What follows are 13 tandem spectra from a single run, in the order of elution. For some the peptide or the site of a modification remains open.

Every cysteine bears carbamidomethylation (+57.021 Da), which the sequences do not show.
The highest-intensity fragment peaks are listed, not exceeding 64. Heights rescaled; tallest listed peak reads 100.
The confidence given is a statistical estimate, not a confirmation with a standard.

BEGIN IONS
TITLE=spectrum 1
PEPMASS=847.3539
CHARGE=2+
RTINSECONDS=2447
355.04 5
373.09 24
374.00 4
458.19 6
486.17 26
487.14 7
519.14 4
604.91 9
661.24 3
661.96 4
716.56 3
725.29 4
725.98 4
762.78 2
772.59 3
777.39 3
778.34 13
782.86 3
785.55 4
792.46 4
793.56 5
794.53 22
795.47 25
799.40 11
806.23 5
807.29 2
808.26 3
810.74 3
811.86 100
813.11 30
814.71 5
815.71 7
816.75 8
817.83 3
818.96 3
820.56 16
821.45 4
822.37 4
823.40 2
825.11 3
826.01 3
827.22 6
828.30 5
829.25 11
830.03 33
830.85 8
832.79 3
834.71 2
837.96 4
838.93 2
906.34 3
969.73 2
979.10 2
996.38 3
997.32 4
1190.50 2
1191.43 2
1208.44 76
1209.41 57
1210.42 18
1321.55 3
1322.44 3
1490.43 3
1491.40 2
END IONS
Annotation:
* 519.14 = y5
* 792.46 = y7
* 996.38 = y9
* 1208.44 = y11
* 604.91 = y11++
* 1321.55 = y12
* 661.24 = y12++
* 725.29 = y13++
* 373.09 = b3
* 486.17 = b4
* 1490.43 = b13
* 1190.50 = y11-H2O
* 1191.43 = y11-NH3
* 355.04 = b3-H2O
* 458.19 = a4
* 374.00 = b3 13C
* 487.14 = b4 13C
* 1209.41 = y11 13C
* 1322.44 = y12 13C
* 1491.40 = b13 13C
Peptide candidates:
  DEQIPDGM(+15.99)CIDAEGK - 0.99
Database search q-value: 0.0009

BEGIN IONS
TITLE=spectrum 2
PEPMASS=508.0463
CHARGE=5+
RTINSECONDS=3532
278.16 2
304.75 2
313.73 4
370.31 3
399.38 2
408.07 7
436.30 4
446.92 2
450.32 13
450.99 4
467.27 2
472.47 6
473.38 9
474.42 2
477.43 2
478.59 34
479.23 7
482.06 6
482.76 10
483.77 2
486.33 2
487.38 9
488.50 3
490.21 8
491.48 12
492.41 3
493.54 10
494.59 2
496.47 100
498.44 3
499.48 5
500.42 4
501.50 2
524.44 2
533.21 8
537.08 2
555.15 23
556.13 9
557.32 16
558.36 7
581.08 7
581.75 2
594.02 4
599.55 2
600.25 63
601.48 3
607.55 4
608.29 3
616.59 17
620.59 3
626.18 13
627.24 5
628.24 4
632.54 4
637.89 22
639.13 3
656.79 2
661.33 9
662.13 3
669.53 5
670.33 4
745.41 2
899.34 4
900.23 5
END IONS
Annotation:
* 408.07 = y3
* 555.15 = y4
* 626.18 = y5
* 557.32 = b14+++
* 600.25 = b16+++
* 637.89 = b17+++
* 661.33 = b18+++
* 556.13 = y4 13C
* 627.24 = y5 13C
Peptide candidates:
  HWHADLRPDDSPLEAGLAFTCK - 0.90
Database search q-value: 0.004

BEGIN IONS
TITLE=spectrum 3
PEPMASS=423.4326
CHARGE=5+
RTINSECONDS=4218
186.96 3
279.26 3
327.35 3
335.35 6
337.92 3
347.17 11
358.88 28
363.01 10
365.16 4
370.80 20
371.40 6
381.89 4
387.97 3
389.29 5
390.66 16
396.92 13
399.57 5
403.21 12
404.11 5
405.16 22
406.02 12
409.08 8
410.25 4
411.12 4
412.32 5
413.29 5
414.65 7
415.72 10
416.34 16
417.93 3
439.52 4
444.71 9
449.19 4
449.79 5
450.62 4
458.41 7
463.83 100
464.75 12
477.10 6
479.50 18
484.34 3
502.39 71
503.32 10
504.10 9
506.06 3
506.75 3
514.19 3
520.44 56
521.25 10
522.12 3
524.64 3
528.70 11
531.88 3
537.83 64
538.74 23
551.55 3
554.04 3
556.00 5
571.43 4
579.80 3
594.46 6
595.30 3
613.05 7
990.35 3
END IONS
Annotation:
* 444.71 = y8++
* 502.39 = y9++
* 537.83 = y10++
* 358.88 = y10+++
* 594.46 = y11++
* 396.92 = y11+++
* 520.44 = b9++
* 412.32 = y4-H2O
* 413.29 = y4-NH3
* 390.66 = b7++ or y11-H2O+++
* 463.83 = b8++ or b12+++
Peptide candidates:
  RFPHGIAFLADYAHSLGLK - 0.99
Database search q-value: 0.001

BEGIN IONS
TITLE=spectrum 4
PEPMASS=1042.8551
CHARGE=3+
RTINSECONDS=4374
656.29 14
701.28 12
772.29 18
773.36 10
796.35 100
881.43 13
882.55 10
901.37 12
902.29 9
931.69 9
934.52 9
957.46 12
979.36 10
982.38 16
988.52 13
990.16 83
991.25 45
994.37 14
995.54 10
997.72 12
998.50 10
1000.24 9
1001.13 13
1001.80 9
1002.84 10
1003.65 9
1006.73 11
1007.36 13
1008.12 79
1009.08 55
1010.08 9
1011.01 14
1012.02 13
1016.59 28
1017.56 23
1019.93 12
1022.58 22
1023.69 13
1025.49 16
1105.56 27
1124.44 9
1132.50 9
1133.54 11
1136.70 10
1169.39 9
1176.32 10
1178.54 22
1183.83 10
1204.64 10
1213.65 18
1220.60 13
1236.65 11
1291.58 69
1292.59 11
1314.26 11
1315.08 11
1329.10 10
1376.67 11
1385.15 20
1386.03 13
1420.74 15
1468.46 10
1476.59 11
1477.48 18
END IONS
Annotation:
* 701.28 = y6
* 772.29 = y7
* 901.37 = y8
* 988.52 = y9
* 1132.50 = y11
* 656.29 = b6
* 881.43 = b8
* 1213.65 = b22++
* 1105.56 = b10-H2O
* 1291.58 = b12-H2O
* 773.36 = y7 13C
* 902.29 = y8 13C
Peptide candidates:
  RLTATLPQELSVCYFTNSGSEANDLALR - 0.90
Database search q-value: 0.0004

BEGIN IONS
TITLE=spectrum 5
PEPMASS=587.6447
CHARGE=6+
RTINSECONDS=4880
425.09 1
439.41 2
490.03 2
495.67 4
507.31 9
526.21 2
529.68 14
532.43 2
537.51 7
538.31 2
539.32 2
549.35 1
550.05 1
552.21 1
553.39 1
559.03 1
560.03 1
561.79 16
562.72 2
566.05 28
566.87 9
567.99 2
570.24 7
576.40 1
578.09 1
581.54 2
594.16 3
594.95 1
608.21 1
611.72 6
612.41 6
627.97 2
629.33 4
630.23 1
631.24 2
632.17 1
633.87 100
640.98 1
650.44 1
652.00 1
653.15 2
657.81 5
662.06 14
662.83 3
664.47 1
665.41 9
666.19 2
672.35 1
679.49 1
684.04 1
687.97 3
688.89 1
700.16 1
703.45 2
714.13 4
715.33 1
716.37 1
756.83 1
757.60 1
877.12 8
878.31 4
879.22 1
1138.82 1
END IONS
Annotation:
* 627.97 = y11++
* 714.13 = b6
* 715.33 = b6 13C
Peptide candidates:
  LPCVEDYLSAILNRVCLLHEKTPVSEHVTK - 0.60

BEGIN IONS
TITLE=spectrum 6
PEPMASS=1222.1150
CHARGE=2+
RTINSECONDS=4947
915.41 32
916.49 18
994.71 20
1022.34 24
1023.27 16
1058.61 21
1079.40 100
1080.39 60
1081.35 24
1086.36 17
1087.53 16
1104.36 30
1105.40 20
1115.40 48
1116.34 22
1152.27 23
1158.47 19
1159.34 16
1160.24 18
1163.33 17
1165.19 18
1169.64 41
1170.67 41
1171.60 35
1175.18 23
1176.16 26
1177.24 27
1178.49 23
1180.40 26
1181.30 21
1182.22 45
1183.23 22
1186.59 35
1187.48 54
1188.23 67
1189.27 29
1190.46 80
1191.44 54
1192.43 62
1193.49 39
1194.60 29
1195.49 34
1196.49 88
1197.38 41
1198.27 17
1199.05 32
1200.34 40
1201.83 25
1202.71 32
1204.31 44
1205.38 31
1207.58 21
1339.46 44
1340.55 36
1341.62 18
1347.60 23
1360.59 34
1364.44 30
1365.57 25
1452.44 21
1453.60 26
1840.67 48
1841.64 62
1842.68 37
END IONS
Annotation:
* 1022.34 = y10
* 1079.40 = y11
* 1192.43 = y12
* 1339.46 = y13
* 1452.44 = y14
* 1840.67 = y17
* 1058.61 = y19++
* 1104.36 = b9
* 1364.44 = b11
* 1086.36 = b9-H2O
* 1347.60 = b11-NH3
* 1023.27 = y10 13C
* 1080.39 = y11 13C
* 1105.40 = b9 13C
* 1193.49 = y12 13C
* 1340.55 = y13 13C
* 1365.57 = b11 13C
* 1841.64 = y17 13C
Peptide candidates:
  LTLQM(+15.99)PYQLFIGGEFVDAEGAK - 0.90
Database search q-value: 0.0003

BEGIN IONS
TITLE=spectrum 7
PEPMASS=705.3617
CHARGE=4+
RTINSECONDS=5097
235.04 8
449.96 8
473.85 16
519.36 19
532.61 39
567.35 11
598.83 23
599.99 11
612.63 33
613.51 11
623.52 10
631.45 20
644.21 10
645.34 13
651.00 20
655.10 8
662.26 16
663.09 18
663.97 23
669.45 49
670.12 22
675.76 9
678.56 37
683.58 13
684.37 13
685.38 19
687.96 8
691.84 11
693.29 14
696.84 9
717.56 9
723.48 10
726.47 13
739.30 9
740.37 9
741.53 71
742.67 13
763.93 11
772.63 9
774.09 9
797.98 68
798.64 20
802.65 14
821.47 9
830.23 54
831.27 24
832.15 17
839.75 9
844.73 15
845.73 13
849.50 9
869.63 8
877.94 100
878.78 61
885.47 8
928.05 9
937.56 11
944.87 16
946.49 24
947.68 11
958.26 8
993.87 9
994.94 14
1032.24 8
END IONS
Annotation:
* 741.53 = y14++
* 797.98 = y15++
* 877.94 = y16++
* 994.94 = y18++
* 830.23 = b6
* 612.63 = b9++
* 669.45 = b10++
* 993.87 = b16++
* 532.61 = y15+++ or b8++
* 946.49 = y9 or y17++
* 831.27 = b6 13C
Peptide candidates:
  FRLSYYPHCLASFTELVRAAFGGR - 0.90
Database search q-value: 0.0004

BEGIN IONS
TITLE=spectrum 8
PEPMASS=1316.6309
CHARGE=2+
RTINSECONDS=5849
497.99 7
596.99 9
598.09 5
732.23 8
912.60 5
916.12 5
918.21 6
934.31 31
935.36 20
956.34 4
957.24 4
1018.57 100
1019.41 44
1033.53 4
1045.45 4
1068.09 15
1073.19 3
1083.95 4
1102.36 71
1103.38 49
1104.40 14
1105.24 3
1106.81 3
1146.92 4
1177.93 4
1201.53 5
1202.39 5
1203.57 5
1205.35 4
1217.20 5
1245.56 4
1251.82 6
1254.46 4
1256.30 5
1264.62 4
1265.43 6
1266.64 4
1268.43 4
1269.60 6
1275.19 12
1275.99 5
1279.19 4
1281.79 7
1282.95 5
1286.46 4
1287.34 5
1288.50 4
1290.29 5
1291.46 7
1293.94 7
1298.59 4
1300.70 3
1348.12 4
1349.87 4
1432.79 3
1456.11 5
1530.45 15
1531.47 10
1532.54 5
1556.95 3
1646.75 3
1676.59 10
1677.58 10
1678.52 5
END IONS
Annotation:
* 732.23 = y8
* 918.21 = y9
* 1102.36 = y11
* 1201.53 = y12
* 1676.59 = y17
* 1018.57 = y20++
* 1068.09 = y21++
* 497.99 = b4
* 596.99 = b5
* 956.34 = b8
* 1530.45 = b14
* 1256.30 = a12
* 1103.38 = y11 13C
* 1531.47 = b14 13C
* 1677.58 = y17 13C
Peptide candidates:
  (-17.03)-QAEWVPDFGPSSFVPSWGATVTGAR - 0.90
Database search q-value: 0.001

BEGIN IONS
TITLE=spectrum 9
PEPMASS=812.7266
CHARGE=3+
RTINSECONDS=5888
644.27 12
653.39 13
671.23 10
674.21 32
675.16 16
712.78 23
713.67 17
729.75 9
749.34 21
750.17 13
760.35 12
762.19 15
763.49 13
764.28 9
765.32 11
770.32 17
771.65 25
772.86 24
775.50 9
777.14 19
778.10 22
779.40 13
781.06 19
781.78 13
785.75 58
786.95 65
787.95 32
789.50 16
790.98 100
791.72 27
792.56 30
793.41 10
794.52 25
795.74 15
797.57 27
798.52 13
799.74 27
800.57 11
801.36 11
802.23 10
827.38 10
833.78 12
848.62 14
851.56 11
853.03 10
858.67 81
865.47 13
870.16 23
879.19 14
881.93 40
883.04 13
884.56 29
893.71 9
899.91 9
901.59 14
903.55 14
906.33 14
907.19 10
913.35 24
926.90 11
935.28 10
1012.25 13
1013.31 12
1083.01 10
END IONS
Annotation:
* 674.21 = y6
* 671.23 = b6
* 913.35 = b8
* 881.93 = b15++
* 1083.01 = b19++
* 675.16 = y6 13C
Peptide candidates:
  GDQELQEIVSCIENFPSAFPR - 0.50

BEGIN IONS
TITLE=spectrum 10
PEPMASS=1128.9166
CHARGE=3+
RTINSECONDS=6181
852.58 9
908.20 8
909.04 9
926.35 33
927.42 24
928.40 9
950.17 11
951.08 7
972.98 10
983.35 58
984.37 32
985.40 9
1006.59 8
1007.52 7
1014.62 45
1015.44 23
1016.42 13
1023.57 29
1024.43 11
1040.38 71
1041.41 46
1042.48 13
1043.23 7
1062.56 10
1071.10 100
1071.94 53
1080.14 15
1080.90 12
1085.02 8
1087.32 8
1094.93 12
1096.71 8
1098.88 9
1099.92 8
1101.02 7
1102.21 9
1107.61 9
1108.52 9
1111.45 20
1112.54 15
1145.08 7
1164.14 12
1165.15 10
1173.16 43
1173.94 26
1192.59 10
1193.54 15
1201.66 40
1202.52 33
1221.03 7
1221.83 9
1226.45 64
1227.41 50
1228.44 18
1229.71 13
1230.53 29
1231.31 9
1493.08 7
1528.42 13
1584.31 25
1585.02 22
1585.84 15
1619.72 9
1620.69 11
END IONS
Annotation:
* 926.35 = y9
* 983.35 = y10
* 1040.38 = y11
* 1226.45 = y12
* 972.98 = b16++
* 1023.57 = b17++
* 1080.14 = b18++
* 1173.16 = b19++
* 1201.66 = b20++
* 1584.31 = b28++
* 1071.10 = b18-H2O++
* 1164.14 = b19-H2O++
* 1192.59 = b20-H2O++
* 1221.03 = b21-H2O++
* 927.42 = y9 13C
* 984.37 = y10 13C
* 1041.41 = y11 13C
* 1227.41 = y12 13C
Peptide candidates:
  ELYIEEALQNERDVLETLWGGPANLEAIAK - 0.90
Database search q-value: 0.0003

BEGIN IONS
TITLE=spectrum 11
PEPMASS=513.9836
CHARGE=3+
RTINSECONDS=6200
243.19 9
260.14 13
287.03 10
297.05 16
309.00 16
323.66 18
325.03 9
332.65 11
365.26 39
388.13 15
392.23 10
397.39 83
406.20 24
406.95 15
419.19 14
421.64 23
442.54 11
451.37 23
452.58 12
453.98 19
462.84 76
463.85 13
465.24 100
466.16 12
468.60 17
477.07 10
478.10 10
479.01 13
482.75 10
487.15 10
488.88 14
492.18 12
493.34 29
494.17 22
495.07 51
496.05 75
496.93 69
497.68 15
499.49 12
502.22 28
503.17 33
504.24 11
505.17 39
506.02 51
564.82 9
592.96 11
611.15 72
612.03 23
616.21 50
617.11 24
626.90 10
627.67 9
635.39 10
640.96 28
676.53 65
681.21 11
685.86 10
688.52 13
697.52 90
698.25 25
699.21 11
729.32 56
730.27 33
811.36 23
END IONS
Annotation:
* 260.14 = y2
* 487.15 = y4
* 616.21 = y5
* 729.32 = y6
* 365.26 = y6++
* 421.64 = y7++
* 465.24 = y8++
* 676.53 = y12++
* 611.15 = b6
* 698.25 = b7
* 811.36 = b8
* 406.20 = b8++
* 462.84 = b9++
* 640.96 = b12++
* 697.52 = b13++
* 612.03 = b6 13C
* 617.11 = y5 13C
* 699.21 = b7 13C
* 730.27 = y6 13C
Peptide candidates:
  TSPLLVSLIENILK - 0.99
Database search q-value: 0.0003

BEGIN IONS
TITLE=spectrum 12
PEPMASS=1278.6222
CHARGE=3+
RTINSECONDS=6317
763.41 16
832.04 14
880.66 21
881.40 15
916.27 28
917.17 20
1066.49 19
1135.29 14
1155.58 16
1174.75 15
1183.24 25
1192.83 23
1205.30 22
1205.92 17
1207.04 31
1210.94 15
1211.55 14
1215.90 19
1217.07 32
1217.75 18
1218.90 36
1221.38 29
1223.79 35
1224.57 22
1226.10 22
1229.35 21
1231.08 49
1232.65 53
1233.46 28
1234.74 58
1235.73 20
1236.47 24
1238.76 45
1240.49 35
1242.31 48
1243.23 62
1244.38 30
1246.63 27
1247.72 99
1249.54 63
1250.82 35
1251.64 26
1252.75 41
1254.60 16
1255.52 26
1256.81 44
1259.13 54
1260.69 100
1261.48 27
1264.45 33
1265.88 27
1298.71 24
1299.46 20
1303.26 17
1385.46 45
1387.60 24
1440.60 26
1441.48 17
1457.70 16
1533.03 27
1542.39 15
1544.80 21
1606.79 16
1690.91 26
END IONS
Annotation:
* 1298.71 = y11
* 1385.46 = y12
* 1066.49 = y20++
* 1232.65 = y23++
* 1440.60 = y27++
Peptide candidates:
  ILEDLNAWSEAQNFANSVACGSASPAELVQCLLQK - 0.90
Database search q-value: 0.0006

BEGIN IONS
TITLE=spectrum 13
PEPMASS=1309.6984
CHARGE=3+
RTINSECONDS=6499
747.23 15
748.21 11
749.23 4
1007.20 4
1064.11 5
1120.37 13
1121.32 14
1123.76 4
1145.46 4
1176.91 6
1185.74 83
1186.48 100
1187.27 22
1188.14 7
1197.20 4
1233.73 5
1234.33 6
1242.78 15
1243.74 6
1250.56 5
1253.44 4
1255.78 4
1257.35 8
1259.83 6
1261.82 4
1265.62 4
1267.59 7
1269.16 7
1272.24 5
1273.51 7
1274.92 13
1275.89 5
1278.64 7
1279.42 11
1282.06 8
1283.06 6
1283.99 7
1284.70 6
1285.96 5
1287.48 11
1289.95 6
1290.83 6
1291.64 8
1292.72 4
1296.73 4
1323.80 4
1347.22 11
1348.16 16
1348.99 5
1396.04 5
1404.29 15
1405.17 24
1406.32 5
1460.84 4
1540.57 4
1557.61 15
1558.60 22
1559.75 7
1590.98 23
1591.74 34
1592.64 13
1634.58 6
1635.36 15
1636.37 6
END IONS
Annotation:
* 748.21 = y7
* 1145.46 = y11
* 1185.74 = y23++
* 1347.22 = y26++
* 1404.29 = y27++
* 1460.84 = y28++
* 1590.98 = y30++
* 747.23 = b7
* 1120.37 = b10
* 1557.61 = b14
* 749.23 = y7 13C
Peptide candidates:
  (+42.01)-ALFSAQSPYINPIIPFTGPIQGGLQEGLQVTLQGTTK - 0.90
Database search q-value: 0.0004

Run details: Recorded for this sample: material: liver. Digested with trypsin. Fragmented using CID. MS2 resolution: low (0.5 m/z tolerance).